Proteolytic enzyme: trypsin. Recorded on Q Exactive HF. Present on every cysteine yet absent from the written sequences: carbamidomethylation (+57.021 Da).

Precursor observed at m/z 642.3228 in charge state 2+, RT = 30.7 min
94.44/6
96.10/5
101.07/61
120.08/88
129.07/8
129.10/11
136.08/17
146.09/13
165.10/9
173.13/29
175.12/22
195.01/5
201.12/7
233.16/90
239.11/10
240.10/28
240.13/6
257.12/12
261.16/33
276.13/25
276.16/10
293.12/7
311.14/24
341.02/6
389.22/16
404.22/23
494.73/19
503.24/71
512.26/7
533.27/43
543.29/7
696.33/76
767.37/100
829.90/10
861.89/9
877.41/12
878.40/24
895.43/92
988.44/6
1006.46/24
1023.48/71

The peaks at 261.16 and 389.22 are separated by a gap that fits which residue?
The peaks are 128.06 apart, matching glutamine (Q) with residue mass 128.06.

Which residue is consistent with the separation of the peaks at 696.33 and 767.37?
The two peaks differ by 71.04; this matches alanine (A), residue mass 71.04.

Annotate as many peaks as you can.
175.12 is y1 +R, 276.16 is y2 +T, 404.22 is y3 +Q, 533.27 is y4 +E, 696.33 is y5 +Y, 767.37 is y6 +A, 895.43 is y7 +Q, 1023.48 is y8 +Q, 261.16 is b2 +LF, 389.22 is b3 +Q, 877.41 is y7-H2O, 878.40 is y7-NH3, 1006.46 is y8-NH3, 503.24 is y8-H2O^2, 233.16 is a2, 257.12 is int(QQ), 276.13 is int(FQ), 101.07 is imm Q, 120.08 is imm F, 136.08 is imm Y

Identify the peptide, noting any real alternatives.
* LFQQAYEQTR (firm, 99%)

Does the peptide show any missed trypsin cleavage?
None present.

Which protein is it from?
S-adenosyl-L-methionine-dependent methyltransferase (ASPBRDRAFT_37182, A0A1L9V227), residues 187 to 196.

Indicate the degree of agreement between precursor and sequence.
Theoretical m/z = 642.3226, thus error = +0.3 ppm.